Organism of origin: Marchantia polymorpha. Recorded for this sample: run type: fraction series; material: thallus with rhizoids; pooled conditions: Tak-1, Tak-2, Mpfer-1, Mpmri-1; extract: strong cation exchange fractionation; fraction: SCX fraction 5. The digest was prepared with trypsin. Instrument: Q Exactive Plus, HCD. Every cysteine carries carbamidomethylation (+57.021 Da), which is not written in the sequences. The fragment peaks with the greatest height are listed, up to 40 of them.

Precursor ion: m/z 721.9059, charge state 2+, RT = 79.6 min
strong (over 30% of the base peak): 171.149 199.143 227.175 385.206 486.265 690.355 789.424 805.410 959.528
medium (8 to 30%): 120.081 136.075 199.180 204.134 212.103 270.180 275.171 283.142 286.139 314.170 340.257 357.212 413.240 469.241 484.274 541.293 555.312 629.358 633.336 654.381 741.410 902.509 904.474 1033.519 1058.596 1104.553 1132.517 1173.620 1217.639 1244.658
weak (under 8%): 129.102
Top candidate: VVADVGLVGFPNAGK (very high)
PTMs: none | Chemical formula: C66H107N17O19 | Mass error: +3.0 ppm | Share of listed intensity explained: 70% | Neutral mass: 1441.797 Da | Residues the ladder does not order: P11-N12, G14-K15
Peak labels: 120.081 (Imm-F) | 129.102 (y1-H2O) | 171.149 (a2) | 199.143 (b2) | 204.134 (y2) | 212.103 (internal PN) | 270.180 (b3) | 275.171 (y3) | 286.139 (internal VAD) | 357.212 (a4) | 385.206 (b4) | 469.241 (y5-NH3) | 484.274 (b5) | 486.265 (y5) | 541.293 (b6) | 633.336 (y6) | 654.381 (b7) | 690.355 (y7) | 789.424 (y8) | 902.509 (y9) | 959.528 (y10) | 1058.596 (y11) | 1173.620 (y12) | 1244.658 (y13)